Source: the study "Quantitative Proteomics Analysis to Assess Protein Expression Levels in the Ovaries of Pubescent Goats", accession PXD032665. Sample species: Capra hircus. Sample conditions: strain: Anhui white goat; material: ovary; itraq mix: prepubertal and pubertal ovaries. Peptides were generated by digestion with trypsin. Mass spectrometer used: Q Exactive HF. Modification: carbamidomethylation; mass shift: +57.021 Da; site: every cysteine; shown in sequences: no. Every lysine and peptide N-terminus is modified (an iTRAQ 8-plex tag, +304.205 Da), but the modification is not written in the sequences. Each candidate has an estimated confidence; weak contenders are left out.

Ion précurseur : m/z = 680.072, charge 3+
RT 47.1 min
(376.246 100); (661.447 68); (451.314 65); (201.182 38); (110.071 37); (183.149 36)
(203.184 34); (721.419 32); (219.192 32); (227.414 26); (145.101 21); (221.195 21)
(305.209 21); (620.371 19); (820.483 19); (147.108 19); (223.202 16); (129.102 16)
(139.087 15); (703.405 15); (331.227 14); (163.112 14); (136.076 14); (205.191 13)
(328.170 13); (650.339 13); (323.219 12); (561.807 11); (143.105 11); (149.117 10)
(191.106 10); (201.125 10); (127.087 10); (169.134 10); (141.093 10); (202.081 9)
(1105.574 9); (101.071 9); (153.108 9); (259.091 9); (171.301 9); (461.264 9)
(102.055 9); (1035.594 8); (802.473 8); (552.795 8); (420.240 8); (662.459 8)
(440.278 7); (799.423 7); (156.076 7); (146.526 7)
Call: APFTVTNSVGVPIK
How sure: almost certain, 99%
Molecular formula: C80[13C]14H156N22[15N]2O25
Bonds covered: 7 of 13
Taxon: Capra hircus
Fragment assignments: cleaved tag (305.209) | y3 2+ (331.227) | b1 (376.246) | y1 (451.314) | b3 (620.371) | y3 (661.447) | b4-H2O (703.405) | b4 (721.419) | b5-H2O (802.473) | b5 (820.483) | b7 (1035.594) | b8-NH3 (1105.574)